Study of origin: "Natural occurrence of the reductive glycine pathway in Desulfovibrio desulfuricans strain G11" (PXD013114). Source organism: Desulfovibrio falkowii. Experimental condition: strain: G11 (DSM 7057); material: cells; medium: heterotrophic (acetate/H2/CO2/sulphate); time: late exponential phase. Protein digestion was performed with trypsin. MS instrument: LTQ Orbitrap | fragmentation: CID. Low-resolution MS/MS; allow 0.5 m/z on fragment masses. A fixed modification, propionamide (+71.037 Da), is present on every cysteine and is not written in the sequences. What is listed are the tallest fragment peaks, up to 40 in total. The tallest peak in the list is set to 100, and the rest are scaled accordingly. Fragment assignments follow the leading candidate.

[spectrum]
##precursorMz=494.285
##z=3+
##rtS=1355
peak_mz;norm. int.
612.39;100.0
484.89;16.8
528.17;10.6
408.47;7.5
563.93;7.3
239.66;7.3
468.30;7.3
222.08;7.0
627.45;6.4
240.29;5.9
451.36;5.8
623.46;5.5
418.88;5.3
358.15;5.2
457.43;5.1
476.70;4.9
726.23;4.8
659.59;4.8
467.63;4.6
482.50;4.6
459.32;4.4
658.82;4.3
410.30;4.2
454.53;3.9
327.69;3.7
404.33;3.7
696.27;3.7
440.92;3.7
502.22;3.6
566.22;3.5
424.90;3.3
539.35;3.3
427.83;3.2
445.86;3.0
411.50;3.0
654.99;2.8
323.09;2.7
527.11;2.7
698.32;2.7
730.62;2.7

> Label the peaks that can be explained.
y4 at 358.15, y5 +V at 457.43, y6 +A at 528.17, y13^2 at 612.39

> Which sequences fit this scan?
EKPSKGQVVAVGPGK (very strong, 99%)